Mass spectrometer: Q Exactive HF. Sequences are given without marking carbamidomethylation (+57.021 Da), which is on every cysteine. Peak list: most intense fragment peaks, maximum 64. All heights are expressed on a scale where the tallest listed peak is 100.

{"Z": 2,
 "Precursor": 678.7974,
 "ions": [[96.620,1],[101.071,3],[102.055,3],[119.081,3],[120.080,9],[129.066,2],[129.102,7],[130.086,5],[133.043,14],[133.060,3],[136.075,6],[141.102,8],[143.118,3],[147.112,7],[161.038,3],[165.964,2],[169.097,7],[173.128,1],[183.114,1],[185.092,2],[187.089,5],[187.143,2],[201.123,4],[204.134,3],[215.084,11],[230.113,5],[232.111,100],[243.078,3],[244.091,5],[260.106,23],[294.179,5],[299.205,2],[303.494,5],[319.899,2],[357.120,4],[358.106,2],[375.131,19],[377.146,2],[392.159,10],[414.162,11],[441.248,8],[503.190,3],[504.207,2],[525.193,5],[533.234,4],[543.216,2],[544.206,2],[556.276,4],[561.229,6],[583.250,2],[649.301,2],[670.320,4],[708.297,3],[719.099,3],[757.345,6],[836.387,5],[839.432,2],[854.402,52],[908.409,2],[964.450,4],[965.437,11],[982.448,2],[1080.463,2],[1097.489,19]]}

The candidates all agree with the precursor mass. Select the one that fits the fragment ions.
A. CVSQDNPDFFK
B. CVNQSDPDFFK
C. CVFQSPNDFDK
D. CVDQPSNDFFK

Selected: D, CVDQPSNDFFK.

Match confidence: secure
Fragment assignments:
- 147.112: y1
- 294.179: y2
- 441.248: y3
- 556.276: y4
- 670.320: y5
- 757.345: y6
- 854.402: y7
- 982.448: y8
- 1097.489: y9
- 260.106: b2
- 375.131: b3
- 503.190: b4
- 129.102: y1-H2O
- 130.086: y1-NH3
- 836.387: y7-H2O
- 964.450: y8-H2O
- 965.437: y8-NH3
- 1080.463: y9-NH3
- 357.120: b3-H2O
- 133.043: a1
- 232.111: a2
- 185.092: internal PS
- 244.091: internal DQ
- 377.146: internal NDF
- 414.162: internal PSND
- 561.229: internal PSNDF
- 708.297: internal PSNDFF
- 101.071: immonium Q
- 120.080: immonium F